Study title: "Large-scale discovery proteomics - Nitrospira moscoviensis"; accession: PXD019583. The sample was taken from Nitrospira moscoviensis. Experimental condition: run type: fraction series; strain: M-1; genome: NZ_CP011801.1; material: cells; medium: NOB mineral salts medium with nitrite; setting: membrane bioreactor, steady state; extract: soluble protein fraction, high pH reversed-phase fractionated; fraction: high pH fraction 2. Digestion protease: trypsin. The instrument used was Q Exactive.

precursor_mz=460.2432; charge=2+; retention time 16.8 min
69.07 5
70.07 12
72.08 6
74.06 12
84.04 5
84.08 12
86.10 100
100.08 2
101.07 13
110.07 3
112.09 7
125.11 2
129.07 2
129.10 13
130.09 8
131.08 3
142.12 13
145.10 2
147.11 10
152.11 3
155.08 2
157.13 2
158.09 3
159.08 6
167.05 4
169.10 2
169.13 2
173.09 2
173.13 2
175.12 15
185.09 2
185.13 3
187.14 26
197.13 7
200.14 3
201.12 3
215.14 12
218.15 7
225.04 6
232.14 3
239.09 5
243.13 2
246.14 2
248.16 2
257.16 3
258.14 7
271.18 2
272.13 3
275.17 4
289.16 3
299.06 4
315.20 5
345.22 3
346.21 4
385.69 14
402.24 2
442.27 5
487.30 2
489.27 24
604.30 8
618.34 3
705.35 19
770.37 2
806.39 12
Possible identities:
  ITTDSINR, almost certain, 99%
Formula: C37H66N12O15
Precursor error: -5.7 ppm
Explained intensity: 53%
Assigned peaks:
* 175.12 = y1
* 289.16 = y2
* 402.24 = y3
* 489.27 = y4
* 604.30 = y5
* 705.35 = y6
* 806.39 = y7
* 215.14 = b2
* 158.09 = y1-NH3
* 272.13 = y2-NH3
* 197.13 = b2-H2O
* 187.14 = a2
* 173.13 = int SI-CO
* 201.12 = int SI
* 74.06 = imm. T
* 86.10 = imm. L/I
* 112.09 = imm. R-NH3